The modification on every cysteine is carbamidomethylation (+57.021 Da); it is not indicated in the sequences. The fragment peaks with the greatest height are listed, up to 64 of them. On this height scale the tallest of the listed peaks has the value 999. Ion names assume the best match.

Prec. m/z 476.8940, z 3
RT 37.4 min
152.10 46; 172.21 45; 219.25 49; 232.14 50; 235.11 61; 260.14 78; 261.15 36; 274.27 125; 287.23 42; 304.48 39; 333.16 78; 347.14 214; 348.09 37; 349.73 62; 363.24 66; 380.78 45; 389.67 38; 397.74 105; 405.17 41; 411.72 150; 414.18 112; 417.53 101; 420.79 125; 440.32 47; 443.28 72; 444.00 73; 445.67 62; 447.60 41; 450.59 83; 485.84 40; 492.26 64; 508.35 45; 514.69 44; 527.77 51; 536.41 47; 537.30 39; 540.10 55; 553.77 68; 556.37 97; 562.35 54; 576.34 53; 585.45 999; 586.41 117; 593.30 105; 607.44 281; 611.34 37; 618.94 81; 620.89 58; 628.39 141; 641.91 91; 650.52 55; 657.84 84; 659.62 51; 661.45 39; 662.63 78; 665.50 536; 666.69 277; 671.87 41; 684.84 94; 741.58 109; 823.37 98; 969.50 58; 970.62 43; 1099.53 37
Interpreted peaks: 607.44 [y5]; 304.48 [y5^2]; 450.59 [y7^2 +YE]; 585.45 [y9^2 +NR]; 665.50 [y10^2 +C]; 260.14 [b2 +VC]; 411.72 [b6^2]; 969.50 [b7 +F]; 443.28 [y4-NH3]; 618.94 [b10-H2O^2]; 347.14 [y3 or b5^2]; 970.62 [b7 13C]
Peptide: VCNRYEFLN[Deamidated]GR
Conf.: good
Alternative assignments: n/a
Mods: deamidation on N9 | Monoisotopic mass: 1427.6616 Da | Mass error: -1.0 ppm | Intensity explained: 42% | Protein: Plasminogen (PLG, P00747) | Species: Homo sapiens | Measured neutral mass: 1427.660 Da | Order not fixed by the main ion series: N3-R4, Y5-E6, L8-R11

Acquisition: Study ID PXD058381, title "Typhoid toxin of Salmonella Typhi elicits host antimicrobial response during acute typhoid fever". The sample derives from Homo sapiens. Plasma immunodepleted of 14 abundant proteins (MARS-14), acetone precipitated, S-Trap trypsin digestion; nanoLC (125 min gradient, C18) on Orbitrap Elite, label-free quantification with MaxQuant. The sample: material: blood plasma, immunodepleted of 14 abundant proteins. Proteolysis was carried out with trypsin. MS2 spectra: CID, acquired on LTQ Orbitrap Elite. The fragment scans are low resolution (about ±0.5 m/z).